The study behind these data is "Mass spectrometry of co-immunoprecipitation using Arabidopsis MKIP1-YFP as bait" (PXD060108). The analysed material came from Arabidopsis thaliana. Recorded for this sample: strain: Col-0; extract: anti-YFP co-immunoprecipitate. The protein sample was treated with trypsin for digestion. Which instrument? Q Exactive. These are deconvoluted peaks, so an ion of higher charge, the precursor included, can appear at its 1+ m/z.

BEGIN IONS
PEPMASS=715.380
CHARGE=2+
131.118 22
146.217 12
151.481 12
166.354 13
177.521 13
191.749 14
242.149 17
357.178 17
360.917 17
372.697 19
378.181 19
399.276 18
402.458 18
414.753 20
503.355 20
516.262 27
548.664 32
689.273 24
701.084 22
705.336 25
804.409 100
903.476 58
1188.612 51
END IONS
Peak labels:
| m/z | ion |
|---|---|
| 705.336 | y6 |
| 804.409 | y7 +V |
| 903.476 | y8 +V |
| 1188.612 | y11 +DGL |
| 242.149 | b2 +LQ |
| 357.178 | b3 +D |
Rank 1: LQDGLVVLENDSK
Chance of being right: 0.90
Modifications: none | Calculated monoisotopic mass: 1428.7460 Da | Bond coverage: 5 of 12 | Order not fixed by the main ion series: L1-Q2, G4-L5, L8-K13